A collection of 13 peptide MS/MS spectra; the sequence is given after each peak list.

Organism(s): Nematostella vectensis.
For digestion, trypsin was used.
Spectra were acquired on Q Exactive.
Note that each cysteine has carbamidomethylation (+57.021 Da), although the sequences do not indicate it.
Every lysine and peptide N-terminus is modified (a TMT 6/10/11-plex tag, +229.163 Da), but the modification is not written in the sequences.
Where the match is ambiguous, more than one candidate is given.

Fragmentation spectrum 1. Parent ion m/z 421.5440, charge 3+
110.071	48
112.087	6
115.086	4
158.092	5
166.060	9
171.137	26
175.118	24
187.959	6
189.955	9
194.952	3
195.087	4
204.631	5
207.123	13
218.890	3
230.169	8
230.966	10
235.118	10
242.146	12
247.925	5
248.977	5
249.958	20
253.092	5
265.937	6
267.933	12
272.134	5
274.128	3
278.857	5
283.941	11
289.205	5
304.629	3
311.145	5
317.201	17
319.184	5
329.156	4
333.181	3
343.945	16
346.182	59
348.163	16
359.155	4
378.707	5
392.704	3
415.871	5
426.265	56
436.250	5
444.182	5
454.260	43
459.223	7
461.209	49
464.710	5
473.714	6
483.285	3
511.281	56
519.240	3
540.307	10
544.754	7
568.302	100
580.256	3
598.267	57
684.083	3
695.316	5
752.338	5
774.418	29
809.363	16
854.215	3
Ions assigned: y1 (175.118); y3 (346.182); y4 (461.209); y5 (598.267); y6 (695.316); y6(2+) (348.163); y7 (752.338); y8 (809.363); y9(2+) (473.714); b1 (317.201); b2 (454.260); b3 (511.281); b4 (568.302); b5(2+) (333.181); b7(2+) (459.223); b9(2+) (544.754); y1-NH3 (158.092); y2-NH3 (272.134); y3-NH3 (329.156); y4-NH3 (444.182); y5-H2O (580.256); y9-H2O(2+) (464.710); b2-H2O (436.250); b6-H2O(2+) (392.704); a1 (289.205); a2 (426.265); a3 (483.285); a4 (540.307); p-NH3(3+) (415.871); internal-HG (195.087); internal-PH-CO (207.123); internal-PH (235.118); internal-HD (253.092); imm. H (110.071); imm. R-NH3 (112.087); intact tag (230.169)
Assignment: SHGGPHDGNR
Confidence: almost certain
Modified residues: only the fixed ones

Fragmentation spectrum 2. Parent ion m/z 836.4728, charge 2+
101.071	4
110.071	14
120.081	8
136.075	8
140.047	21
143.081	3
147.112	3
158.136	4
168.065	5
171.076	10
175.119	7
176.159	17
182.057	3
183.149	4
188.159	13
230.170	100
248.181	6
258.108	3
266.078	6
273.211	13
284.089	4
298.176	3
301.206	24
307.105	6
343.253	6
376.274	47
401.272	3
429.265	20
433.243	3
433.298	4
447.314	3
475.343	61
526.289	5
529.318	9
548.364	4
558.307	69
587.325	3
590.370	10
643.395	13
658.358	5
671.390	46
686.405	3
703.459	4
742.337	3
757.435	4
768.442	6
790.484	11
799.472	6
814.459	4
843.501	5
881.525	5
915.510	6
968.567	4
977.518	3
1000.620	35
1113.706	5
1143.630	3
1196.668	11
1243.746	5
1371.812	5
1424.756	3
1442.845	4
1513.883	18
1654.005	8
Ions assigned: y1 (376.274); y2 (447.314); y3 (548.364); y6 (915.510); y8 (1143.630); b1 (343.253); b3 (529.318); b4 (658.358); b5 (757.435); b6 (814.459); b7 (977.518); imm. F (120.081); imm. Y (136.075); intact tag (230.170)
Assignment: LADEVGYFTAK
Confidence: highly likely
Modified residues: only the fixed ones

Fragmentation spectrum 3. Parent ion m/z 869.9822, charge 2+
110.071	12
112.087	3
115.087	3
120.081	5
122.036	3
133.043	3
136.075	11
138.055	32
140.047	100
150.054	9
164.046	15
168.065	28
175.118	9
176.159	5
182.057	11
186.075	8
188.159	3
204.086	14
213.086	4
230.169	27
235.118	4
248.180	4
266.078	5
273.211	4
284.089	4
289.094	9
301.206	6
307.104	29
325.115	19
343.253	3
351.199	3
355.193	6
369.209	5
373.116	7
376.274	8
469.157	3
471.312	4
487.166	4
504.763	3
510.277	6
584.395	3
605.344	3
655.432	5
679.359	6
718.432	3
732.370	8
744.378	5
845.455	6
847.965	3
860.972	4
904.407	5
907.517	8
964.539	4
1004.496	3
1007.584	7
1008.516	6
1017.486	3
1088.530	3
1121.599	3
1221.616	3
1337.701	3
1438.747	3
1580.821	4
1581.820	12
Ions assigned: y1 (175.118); y9 (1007.584); y13 (1337.701); y14 (1438.747); b1 (301.206); b6 (732.370); b7 (845.455); b8 (1008.516); b9 (1121.599); a1 (273.211); p-H2O(2+) (860.972); imm. R-NH3 (112.087); imm. Y (136.075); intact tag (230.169)
Assignment: ATSAGDLYIVGVTSR
Confidence: highly likely
Modified residues: only the fixed ones

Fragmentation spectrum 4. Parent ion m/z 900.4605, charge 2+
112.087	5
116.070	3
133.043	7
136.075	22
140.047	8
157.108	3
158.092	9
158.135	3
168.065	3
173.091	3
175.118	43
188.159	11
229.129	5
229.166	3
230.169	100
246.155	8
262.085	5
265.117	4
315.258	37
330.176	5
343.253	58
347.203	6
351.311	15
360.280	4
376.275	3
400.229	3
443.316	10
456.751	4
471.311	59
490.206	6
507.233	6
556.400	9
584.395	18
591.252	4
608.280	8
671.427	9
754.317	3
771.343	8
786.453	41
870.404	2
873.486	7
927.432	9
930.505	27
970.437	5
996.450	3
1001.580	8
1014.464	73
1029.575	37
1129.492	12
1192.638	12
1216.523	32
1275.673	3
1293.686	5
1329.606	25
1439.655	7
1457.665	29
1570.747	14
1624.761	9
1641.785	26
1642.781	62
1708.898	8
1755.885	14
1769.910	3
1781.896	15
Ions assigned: y1 (175.118); y2 (246.155); y3 (347.203); y4 (507.233); y5 (608.280); y6 (771.343); y7 (870.404); y8 (927.432); y9 (1014.464); y10 (1129.492); y11 (1216.523); y12 (1329.606); y13 (1457.665); b1 (343.253); b2 (471.311); b3 (584.395); b4 (671.427); b5 (786.453); b6 (873.486); b7 (930.505); b8 (1029.575); b9 (1192.638); b10 (1293.686); y1-H2O (157.108); y1-NH3 (158.092); y2-NH3 (229.129); y3-NH3 (330.176); y4-NH3 (490.206); y5-NH3 (591.252); y6-NH3 (754.317); y9-H2O (996.450); y13-H2O (1439.655); b10-H2O (1275.673); a1 (315.258); a2 (443.316); a3 (556.400); a8 (1001.580); internal-TA (173.091); internal-TC (262.085); internal-YT (265.117); imm. R-NH3 (112.087); imm. C(cam) (133.043); imm. Y (136.075); intact tag (230.169)
Assignment: LQLSDSGVYTCTAR
Confidence: almost certain
Modified residues: only the fixed ones

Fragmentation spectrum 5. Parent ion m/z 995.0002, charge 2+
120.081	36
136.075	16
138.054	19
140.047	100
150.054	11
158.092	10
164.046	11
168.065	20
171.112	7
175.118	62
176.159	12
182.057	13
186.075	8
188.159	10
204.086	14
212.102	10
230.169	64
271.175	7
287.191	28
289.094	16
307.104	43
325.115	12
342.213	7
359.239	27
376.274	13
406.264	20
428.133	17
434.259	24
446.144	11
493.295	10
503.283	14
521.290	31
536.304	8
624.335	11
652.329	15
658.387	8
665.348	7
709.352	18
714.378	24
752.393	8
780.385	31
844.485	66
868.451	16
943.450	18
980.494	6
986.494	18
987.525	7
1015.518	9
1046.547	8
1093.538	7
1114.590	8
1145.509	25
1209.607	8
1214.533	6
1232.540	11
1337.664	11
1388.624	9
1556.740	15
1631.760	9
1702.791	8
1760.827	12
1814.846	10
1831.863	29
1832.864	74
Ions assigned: y1 (175.118); y3 (359.239); y6 (658.387); y8 (844.485); y10 (1046.547); y11 (1209.607); y13 (1337.664); y16 (1702.791); b1 (287.191); b2 (434.259); b3 (521.290); b4 (652.329); b5 (709.352); b6 (780.385); b7 (943.450); b9 (1145.509); b10 (1232.540); b12 (1388.624); y1-NH3 (158.092); y2-NH3 (271.175); y3-NH3 (342.213); b3-H2O (503.283); b10-H2O (1214.533); a2 (406.264); a3 (493.295); a4 (624.335); a6 (752.393); internal-GL (171.112); imm. F (120.081); imm. Y (136.075); intact tag (230.169)
Assignment: GFSMGAYSDSVGLEAIR
Confidence: almost certain
Modified residues: only the fixed ones

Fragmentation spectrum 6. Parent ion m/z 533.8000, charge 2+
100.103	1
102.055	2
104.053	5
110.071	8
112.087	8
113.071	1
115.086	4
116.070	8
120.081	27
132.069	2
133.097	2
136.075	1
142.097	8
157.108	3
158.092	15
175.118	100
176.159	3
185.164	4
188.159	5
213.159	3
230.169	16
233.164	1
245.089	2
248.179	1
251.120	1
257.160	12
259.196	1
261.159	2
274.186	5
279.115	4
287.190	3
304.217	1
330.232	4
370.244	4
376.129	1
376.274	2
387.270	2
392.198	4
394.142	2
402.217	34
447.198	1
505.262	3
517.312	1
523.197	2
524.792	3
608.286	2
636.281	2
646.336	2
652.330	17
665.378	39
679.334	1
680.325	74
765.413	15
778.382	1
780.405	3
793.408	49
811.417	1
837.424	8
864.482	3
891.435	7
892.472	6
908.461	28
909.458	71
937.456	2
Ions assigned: y1 (175.118); y2 (274.186); y3 (387.270); y5 (665.378); y6 (780.405); b1 (287.190); b2 (402.217); b4 (680.325); b5 (793.408); b6 (892.472); y1-H2O (157.108); y1-NH3 (158.092); y2-NH3 (257.160); y3-NH3 (370.244); y4-NH3 (517.312); a1 (259.196); a3 (505.262); a4 (652.330); a5 (765.413); a6 (864.482); p-H2O(2+) (524.792); internal-LV-CO (185.164); internal-LV (213.159); internal-FL-CO (233.164); internal-MF-CO (251.120); internal-FL (261.159); internal-MF (279.115); internal-MFL (392.198); internal-DMF (394.142); imm. M (104.053); imm. R-NH3 (112.087); imm. F (120.081); intact tag (230.169)
Assignment: GDMFLVR
Confidence: highly likely
Modified residues: only the fixed ones

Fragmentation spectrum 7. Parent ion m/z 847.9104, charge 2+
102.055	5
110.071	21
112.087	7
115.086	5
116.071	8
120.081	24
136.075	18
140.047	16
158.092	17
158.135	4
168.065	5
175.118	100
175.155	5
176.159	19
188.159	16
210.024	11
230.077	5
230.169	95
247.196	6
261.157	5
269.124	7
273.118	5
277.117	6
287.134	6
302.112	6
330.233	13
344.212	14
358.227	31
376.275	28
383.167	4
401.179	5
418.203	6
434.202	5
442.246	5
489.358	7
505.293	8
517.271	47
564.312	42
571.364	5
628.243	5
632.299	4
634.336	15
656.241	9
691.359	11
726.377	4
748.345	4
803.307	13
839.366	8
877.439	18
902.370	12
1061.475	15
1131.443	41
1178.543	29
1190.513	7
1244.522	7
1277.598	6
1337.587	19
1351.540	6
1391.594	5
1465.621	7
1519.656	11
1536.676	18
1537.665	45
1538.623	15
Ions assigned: y1 (175.118); y3 (418.203); y4 (517.271); y5 (632.299); y8 (1061.475); y9 (1190.513); y10 (1337.587); b1 (358.227); b2 (505.293); b3 (634.336); b4 (691.359); b5 (877.439); b7 (1178.543); y1-NH3 (158.092); y2-NH3 (273.118); y3-NH3 (401.179); a1 (330.233); imm. E (102.055); imm. R-NH3 (112.087); imm. F (120.081); intact tag (230.169)
Assignment: QFEGWWDVQDR
Confidence: almost certain
Modified residues: only the fixed ones

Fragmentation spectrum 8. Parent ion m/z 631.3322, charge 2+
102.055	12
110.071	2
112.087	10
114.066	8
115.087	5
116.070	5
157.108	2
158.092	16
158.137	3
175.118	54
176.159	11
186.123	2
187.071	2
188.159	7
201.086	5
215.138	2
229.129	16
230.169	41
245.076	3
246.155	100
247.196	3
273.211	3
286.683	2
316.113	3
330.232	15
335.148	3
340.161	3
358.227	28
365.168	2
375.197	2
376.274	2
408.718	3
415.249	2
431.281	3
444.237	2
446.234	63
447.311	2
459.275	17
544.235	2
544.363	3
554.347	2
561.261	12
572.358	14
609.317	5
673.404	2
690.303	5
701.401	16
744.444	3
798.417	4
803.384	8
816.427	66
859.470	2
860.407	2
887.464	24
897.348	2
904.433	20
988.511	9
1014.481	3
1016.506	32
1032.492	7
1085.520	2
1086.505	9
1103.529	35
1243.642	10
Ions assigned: y1 (175.118); y2 (246.155); y3 (375.197); y4 (446.234); y5 (561.261); y6 (690.303); y7 (803.384); y8 (904.433); b1 (358.227); b2 (459.275); b3 (572.358); b4 (701.401); b5 (816.427); b6 (887.464); b7 (1016.506); y1-H2O (157.108); y1-NH3 (158.092); y2-NH3 (229.129); y5-NH3 (544.235); b3-H2O (554.347); b5-H2O (798.417); a1 (330.232); a2 (431.281); a3 (544.363); a4 (673.404); a6 (859.470); a7 (988.511); internal-DA (187.071); internal-AE (201.086); internal-TL (215.138); internal-ED (245.076); internal-EDA (316.113); imm. E (102.055); imm. R-NH3 (112.087); intact tag (230.169)
Assignment: QTLEDAEAR
Confidence: almost certain
Modified residues: only the fixed ones

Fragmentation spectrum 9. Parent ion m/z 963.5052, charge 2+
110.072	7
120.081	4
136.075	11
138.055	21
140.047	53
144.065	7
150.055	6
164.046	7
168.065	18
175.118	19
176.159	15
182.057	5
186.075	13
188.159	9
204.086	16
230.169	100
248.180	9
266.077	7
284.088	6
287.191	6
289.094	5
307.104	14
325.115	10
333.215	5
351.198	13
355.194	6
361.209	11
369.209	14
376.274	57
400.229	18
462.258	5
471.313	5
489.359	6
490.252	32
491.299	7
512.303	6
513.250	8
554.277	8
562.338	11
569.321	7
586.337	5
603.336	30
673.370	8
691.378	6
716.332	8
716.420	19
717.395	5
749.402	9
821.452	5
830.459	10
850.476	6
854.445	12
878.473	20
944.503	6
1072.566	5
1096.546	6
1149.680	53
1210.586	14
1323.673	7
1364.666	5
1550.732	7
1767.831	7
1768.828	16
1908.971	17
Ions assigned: y1 (376.274); y2 (491.299); y3 (562.338); y4 (691.378); y5 (854.445); y7 (1096.546); y8 (1210.586); y9 (1323.673); b1 (361.209); b2 (490.252); b3 (603.336); b4 (716.420); b5 (830.459); b6 (944.503); b7 (1072.566); b9 (1364.666); b11 (1550.732); y4-H2O (673.370); a1 (333.215); a2 (462.258); imm. Y (136.075); intact tag (230.169)
Assignment: MELINNQYEADK
Confidence: almost certain
Modified residues: only the fixed ones

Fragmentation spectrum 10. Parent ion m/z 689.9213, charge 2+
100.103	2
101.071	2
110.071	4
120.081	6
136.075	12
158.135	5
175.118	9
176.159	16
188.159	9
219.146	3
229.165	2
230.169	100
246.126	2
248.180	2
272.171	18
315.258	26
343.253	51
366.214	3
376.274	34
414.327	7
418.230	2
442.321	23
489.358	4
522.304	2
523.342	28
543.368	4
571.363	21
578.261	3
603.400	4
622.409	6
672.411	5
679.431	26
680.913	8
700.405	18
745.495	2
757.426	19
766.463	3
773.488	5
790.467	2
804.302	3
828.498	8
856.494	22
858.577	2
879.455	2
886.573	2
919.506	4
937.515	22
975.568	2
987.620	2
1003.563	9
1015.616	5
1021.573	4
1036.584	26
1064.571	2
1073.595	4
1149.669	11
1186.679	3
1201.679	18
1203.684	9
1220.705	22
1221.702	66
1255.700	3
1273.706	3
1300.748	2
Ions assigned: y1 (376.274); y2 (523.342); y3 (622.409); y4 (679.431); y6 (937.515); y7 (1036.584); b1 (343.253); b2 (442.321); b3 (571.363); b4 (700.405); b5 (757.426); b6 (856.494); b7 (1003.563); y5-H2O (790.467); y6-H2O (919.506); a1 (315.258); a2 (414.327); a3 (543.368); a4 (672.411); a6 (828.498); a7 (975.568); p-H2O(2+) (680.913); imm. F (120.081); intact tag (230.169)
Assignment: LVEEGVFK
Confidence: almost certain
Modified residues: only the fixed ones

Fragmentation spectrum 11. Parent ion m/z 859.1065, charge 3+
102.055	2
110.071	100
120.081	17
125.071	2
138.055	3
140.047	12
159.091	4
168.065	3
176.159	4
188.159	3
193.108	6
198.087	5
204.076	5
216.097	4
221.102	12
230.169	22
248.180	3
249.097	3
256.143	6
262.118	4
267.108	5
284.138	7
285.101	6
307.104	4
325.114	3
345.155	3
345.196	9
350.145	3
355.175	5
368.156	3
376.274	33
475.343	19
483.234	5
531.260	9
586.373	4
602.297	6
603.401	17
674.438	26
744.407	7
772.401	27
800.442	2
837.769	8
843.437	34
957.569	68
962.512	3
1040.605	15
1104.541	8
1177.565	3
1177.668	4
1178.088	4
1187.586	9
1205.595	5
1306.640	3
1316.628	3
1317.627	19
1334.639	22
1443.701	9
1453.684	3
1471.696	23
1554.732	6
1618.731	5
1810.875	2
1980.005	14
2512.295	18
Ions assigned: y1 (376.274); y2 (475.343); y3 (603.401); y4 (674.438); y6 (957.569); b1 (345.196); b3 (531.260); b4 (602.297); b6 (772.401); b7 (843.437); b9 (1104.541); b10 (1205.595); b11 (1334.639); b12 (1471.696); b13 (1618.731); y3-NH3 (586.373); y7-CH4SO (1040.605); y8-CH4SO (1177.668); b10-H2O (1187.586); b11-H2O (1316.628); b12-H2O (1453.684); b13-CH4SO (1554.732); a6 (744.407); a11 (1306.640); a12 (1443.701); p-CH4SO(3+) (837.769); internal-NT-H2O (198.087); internal-NT (216.097); internal-EH-H2O (249.097); internal-PW-CO (256.143); internal-FN (262.118); internal-EH (267.108); internal-PW (284.138); internal-HM[Oxidation] (285.101); internal-TEH-H2O (350.145); internal-PWA (355.175); internal-TEH (368.156); internal-PWAQ (483.234); imm. E (102.055); imm. H (110.071); imm. F (120.081); imm. W (159.091); intact tag (230.169)
Assignment: DGEAGIAFNTEHM[Oxidation]PWAQVK
Confidence: almost certain
Modified residues: oxidation on M13

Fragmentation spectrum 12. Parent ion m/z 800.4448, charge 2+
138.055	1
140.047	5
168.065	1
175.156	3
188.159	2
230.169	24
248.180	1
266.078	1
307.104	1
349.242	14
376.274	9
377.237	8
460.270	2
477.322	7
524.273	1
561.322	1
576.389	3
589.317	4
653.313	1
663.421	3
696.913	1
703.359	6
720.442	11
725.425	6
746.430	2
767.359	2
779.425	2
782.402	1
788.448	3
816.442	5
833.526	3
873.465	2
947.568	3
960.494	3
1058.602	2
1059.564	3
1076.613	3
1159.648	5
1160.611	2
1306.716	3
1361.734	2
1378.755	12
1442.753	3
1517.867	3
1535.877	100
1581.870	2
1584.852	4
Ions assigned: y1 (376.274); y2 (477.322); y3 (576.389); y4 (663.421); y5 (720.442); y6 (833.526); y7 (947.568); y8 (1076.613); b1 (377.237); b2 (524.273); b3 (653.313); b4 (767.359); y8-H2O (1058.602); y9-CH4SO (1159.648); b3-CH4SO (589.317); b4-CH4SO (703.359); b5-CH4SO (816.442); b6-CH4SO (873.465); b7-CH4SO (960.494); b8-CH4SO (1059.564); b9-CH4SO (1160.611); a1 (349.242); intact tag (230.169)
Assignment: FM[Oxidation]ENIGSVTK
Confidence: almost certain
Modified residues: oxidation on M2

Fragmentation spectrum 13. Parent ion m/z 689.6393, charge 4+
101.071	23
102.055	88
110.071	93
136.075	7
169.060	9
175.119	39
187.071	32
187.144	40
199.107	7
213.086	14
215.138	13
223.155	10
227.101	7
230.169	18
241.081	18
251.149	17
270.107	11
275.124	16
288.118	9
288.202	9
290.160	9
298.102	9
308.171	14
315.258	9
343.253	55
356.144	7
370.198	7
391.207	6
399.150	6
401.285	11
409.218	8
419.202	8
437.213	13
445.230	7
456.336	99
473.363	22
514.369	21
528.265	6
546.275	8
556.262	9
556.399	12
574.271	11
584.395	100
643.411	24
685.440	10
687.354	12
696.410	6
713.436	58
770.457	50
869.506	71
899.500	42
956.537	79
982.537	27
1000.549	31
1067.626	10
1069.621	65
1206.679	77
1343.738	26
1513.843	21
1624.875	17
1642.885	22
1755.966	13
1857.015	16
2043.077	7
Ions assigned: y1 (175.119); y2 (288.202); y3 (401.285); y4 (514.369); y5 (643.411); y7 (869.506); y8 (956.537); y9 (1069.621); y10 (1206.679); y11 (1343.738); y13 (1513.843); y14 (1642.885); y15 (1755.966); y16 (1857.015); y18 (2043.077); b1 (343.253); b2 (456.336); b3 (584.395); b4 (713.436); b5 (770.457); b6 (899.500); b7 (1000.549); y14-H2O (1624.875); b4-NH3 (696.410); b7-H2O (982.537); a1 (315.258); a3 (556.399); a4 (685.440); internal-EG-H2O (169.060); internal-EG (187.071); internal-TI-CO (187.144); internal-PE-CO (199.107); internal-TI (215.138); internal-LH-CO (223.155); internal-PE (227.101); internal-LH (251.149); internal-GET-H2O (270.107); internal-HH (275.124); internal-GET (288.118); internal-GLH (308.171); internal-PEE (356.144); internal-EGLH (437.213); internal-GLHH (445.230); imm. Q (101.071); imm. E (102.055); imm. H (110.071); intact tag (230.169)
Assignment: LLQEGETIEGLHHLSPEELLLR
Confidence: highly likely
Modified residues: only the fixed ones